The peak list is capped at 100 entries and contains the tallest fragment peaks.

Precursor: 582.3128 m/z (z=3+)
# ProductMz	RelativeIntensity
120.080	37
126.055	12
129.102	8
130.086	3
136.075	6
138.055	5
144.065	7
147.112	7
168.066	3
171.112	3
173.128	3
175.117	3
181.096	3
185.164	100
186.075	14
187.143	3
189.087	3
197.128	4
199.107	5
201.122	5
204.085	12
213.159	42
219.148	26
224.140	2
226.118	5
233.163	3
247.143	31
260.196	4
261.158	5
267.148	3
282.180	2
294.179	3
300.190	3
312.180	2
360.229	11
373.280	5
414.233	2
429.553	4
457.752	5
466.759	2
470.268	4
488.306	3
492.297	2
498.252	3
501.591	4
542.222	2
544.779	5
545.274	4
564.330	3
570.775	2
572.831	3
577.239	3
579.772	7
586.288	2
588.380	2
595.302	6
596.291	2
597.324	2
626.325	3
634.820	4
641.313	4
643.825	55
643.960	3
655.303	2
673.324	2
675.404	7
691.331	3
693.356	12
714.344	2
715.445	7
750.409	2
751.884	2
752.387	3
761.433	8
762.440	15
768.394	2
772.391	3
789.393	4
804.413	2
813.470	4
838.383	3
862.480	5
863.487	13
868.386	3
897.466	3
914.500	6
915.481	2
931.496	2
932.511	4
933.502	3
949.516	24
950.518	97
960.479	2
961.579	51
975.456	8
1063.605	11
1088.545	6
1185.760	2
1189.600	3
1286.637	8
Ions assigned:
147.11 y1
626.33 y5
789.39 y6
975.46 y8
1088.55 y9
544.78 y9++
1189.60 y10
595.30 y10++
1286.64 y11
643.83 y11++
247.14 b2
360.23 b3
693.36 b12++
129.10 y1-H2O
130.09 y1-NH3
586.29 y10-H2O++
634.82 y11-H2O++
219.15 a2
498.25 int PTLGE
120.08 imm F
136.08 imm Y
Putative peptide: VFIVPTLGEYHEGRK
Assignment confidence: good
Could also be: none found
Mods: none; Formula: C81H125N21O22; Monoisotopic mass: 1743.9308 Da; Error: -8.1 ppm; Cleavages seen: 10 of 14; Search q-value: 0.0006; Source protein: Prion-like-(Q/N-rich)-domain-bearing protein (pqn-27, O02238); Taxon: Caenorhabditis elegans; Precursor neutral mass: 1743.917 Da

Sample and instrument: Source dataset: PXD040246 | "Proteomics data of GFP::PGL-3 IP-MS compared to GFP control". The sample under study is from Caenorhabditis elegans. Experimental condition: material: embryos; treatment: heat stress (26 °C); extract: GFP-Trap immunoprecipitation. Enzymatic digestion was performed using trypsin. Peptides were fragmented with HCD and the spectra were recorded on Orbitrap Exploris 480.